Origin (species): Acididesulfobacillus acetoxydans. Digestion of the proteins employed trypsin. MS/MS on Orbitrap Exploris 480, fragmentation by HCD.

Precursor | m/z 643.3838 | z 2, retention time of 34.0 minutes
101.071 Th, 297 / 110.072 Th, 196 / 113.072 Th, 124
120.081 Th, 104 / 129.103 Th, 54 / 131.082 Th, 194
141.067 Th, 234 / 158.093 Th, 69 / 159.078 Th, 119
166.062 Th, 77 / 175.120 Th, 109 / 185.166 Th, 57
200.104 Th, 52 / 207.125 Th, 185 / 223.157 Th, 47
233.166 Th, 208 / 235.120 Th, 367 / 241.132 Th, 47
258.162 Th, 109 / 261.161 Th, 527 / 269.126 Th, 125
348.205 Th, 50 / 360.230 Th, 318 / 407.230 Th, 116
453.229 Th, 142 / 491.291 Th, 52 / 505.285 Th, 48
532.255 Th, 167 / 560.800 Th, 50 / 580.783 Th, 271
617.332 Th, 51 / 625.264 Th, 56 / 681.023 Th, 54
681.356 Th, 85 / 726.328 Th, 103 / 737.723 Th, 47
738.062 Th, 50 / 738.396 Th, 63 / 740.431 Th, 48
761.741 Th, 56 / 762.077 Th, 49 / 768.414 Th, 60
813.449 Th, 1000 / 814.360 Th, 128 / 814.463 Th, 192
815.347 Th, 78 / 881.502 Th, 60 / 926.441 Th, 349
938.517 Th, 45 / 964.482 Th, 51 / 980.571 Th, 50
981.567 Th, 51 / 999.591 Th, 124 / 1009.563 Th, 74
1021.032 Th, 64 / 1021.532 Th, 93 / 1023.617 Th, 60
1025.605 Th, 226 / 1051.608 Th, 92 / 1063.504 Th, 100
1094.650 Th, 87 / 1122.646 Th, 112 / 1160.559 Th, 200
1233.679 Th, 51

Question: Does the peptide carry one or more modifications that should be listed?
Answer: No, nothing to report.

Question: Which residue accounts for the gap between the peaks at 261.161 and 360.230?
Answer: The spacing of 99.069 matches valine (V), whose residue mass is 99.068.

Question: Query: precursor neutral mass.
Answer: The neutral mass is 1284.753 Da, from (m/z − 1.00728) × 2.

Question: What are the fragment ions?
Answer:
120.081: F immonium
158.093: y1-NH3+
175.120: y1+
233.166: a2+
261.161: b2+
360.230: b3+
407.230: y7++
617.332: y5+
813.449: y7+
1025.605: y9+

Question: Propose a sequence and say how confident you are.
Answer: IFVIPVEEAIR (very high, 99%)
Further peaks fit a co-eluting peptide: GTQAAVLVDRFHIPHISTGDMFR/4 at m/z 642.84, with b2+ 159.078, y3+ 453.229, y6+ 726.328, b8+ 740.431, y8+ 926.441, y9+ 1063.504, y10+ 1160.559